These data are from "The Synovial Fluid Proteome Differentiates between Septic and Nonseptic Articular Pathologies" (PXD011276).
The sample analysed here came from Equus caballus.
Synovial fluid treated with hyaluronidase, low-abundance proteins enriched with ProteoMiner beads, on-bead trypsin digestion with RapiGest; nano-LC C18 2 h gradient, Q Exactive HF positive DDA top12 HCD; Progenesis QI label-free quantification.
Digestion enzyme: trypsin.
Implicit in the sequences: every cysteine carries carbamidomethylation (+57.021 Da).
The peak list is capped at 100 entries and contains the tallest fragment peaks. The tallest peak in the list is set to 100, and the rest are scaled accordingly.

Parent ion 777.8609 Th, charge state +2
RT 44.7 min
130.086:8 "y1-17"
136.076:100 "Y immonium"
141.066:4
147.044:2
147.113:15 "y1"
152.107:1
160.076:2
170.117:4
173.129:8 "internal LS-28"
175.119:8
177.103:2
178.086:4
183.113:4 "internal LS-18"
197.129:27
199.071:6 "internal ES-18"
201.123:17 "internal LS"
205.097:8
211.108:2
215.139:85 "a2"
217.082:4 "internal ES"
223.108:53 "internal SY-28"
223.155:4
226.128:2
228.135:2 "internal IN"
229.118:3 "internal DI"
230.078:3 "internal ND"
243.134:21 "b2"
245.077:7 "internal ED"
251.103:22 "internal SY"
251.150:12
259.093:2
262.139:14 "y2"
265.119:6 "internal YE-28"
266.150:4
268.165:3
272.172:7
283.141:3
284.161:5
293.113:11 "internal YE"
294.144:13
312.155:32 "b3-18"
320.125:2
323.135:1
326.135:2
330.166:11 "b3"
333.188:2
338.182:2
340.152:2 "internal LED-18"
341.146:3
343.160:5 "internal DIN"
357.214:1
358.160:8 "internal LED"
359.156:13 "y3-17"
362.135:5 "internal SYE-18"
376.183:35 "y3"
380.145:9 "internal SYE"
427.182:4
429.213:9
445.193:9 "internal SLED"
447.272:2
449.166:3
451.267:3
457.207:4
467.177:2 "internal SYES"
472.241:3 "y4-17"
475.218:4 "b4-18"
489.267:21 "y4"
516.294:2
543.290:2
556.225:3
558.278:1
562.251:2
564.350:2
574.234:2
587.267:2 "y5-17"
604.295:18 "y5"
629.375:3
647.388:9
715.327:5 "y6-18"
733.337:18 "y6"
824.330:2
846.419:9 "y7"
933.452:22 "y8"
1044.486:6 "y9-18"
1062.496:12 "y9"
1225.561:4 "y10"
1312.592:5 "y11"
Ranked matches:
1. ELSYESLEDINDK, confident
Modified residues: none | Mass error: -1.6 ppm | Share of listed intensity explained: 78% | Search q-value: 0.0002 | Protein match: Complement C5 (C5, A0A9L0RMF3) | Position in protein: 309-321